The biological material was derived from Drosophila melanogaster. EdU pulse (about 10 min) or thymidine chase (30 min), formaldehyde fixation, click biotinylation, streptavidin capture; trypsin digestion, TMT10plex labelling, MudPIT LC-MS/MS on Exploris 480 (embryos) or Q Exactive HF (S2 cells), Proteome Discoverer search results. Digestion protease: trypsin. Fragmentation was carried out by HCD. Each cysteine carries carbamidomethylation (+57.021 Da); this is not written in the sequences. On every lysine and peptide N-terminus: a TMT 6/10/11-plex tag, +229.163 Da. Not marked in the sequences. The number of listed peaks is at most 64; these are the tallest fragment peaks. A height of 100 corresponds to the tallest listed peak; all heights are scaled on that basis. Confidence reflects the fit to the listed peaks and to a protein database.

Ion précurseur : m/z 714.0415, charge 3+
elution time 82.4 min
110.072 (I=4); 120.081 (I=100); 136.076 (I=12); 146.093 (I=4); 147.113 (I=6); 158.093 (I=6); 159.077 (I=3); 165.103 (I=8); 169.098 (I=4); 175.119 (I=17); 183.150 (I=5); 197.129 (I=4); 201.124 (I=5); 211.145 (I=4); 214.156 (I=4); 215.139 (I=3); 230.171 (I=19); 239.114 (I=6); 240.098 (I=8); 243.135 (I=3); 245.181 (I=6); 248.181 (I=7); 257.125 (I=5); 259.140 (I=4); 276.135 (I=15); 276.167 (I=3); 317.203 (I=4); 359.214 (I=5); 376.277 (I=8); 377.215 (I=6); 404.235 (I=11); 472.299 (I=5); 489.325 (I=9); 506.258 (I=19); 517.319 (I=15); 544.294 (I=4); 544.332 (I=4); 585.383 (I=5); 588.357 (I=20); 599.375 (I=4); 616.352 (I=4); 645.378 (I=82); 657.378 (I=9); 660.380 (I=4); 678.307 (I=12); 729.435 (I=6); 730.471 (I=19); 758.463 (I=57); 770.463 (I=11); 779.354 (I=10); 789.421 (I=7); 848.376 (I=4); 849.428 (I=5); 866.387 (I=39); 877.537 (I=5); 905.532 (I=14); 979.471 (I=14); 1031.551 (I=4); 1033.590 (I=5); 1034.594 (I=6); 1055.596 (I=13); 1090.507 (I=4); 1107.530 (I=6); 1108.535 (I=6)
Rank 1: SSIAGLFQQISTGDETTR, confident, 99%
Error: +0.7 ppm
Explained intensity: 75%
Bond coverage: 16 of 17
Precursor neutral mass: 2139.103 Da
Residues whose order the peaks leave open: G13-D14
Interpreted peaks:
120.081: immonium F
645.378: b(5)
758.463: b(6)
866.387: y(8)
588.357: b(4)
506.258: y(4)
730.471: a(6)
230.171: whole tag
175.119: y(1)
517.319: b(3)
276.135: internal FQ
905.532: b(7)
979.471: y(9)
678.307: y(6)
404.235: b(2)
779.354: y(7)
489.325: a(3)
377.215: y(3)
1108.535: y(10) M+1
158.093: y(1)-NH3
1107.530: y(10)
1034.594: b(8) M+1
1033.590: b(8)
257.125: internal QQ
877.537: a(7)
201.124: internal SI
1090.507: y(10)-NH3
317.203: b(1)
259.140: y(2)-NH3
848.376: y(8)-H2O
276.167: y(2)
159.077: internal TG